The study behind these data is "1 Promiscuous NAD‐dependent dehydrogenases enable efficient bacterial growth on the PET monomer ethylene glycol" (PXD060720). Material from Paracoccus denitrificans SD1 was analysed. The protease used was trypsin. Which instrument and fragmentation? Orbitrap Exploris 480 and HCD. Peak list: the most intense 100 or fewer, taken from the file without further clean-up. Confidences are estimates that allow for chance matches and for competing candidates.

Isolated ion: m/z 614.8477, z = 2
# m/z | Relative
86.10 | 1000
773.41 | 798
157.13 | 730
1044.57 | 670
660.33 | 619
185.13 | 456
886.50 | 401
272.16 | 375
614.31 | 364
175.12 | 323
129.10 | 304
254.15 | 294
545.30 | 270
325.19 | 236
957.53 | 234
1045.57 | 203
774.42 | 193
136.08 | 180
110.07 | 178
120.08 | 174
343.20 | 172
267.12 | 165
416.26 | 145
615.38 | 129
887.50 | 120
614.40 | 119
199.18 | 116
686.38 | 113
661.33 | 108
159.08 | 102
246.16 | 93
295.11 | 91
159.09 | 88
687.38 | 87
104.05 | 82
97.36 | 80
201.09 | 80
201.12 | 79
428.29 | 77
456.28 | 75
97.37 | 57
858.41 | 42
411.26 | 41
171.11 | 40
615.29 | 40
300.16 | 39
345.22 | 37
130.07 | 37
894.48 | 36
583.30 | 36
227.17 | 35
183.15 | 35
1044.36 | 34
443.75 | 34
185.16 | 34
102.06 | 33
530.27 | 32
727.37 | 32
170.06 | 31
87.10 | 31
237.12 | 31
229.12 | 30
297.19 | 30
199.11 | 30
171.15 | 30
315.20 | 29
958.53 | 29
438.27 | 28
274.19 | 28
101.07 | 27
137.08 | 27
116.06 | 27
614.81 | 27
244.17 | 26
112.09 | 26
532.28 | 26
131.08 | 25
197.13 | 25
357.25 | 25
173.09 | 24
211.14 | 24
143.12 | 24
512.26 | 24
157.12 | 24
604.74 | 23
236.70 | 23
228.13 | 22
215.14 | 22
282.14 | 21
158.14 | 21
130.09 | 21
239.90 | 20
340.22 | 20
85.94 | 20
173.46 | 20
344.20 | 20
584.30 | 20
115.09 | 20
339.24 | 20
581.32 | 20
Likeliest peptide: ALSALIDEAVAR
Estimated confidence: 0.99
PTMs: none
Elemental formula: C53H93N15O18
Theoretical neutral mass: 1227.6823 Da
Backbone bonds with an ion: 10 of 11
Source protein: N-formylglutamate amidohydrolase (Pden_0056, A1AY29)
Order not fixed by the main ion series: A1-L2
Ions assigned: y1 +R at 175.12 | y2 +A at 246.16 | y3 +V at 345.22 | y4 +A at 416.26 | y5 +E at 545.30 | y6 +D at 660.33 | y7 +I at 773.41 | y8 +L at 886.50 | y8++ at 443.75 | y9 +A at 957.53 | y10 +S at 1044.57 | b2 +AL at 185.13 | b3 +S at 272.16 | b4 +A at 343.20 | b5 +L at 456.28 | b3-H2O at 254.15 | b4-H2O at 325.19 | b5-H2O at 438.27 | a2 at 157.13 | a3 at 244.17 | a4 at 315.20 | a5 at 428.29 | internal-SA-CO at 131.08 | internal-AV-CO at 143.12 | internal-SA at 159.08 | internal-AV at 171.11 | internal-EA-CO at 173.09 | internal-LI-CO at 199.18 | internal-EA at 201.09 | internal-LS at 201.12 | internal-LI at 227.17 | internal-ID at 229.12 | internal-EAV-H2O at 282.14 | internal-EAV at 300.16 | L/I immonium at 86.10 | E immonium at 102.06 | R-NH3 immonium at 112.09 | L/I immonium 13C at 87.10 | a2 13C at 158.14 | y6 13C at 661.33 | y7 13C at 774.42 | y8 13C at 887.50 | y10 13C at 1045.57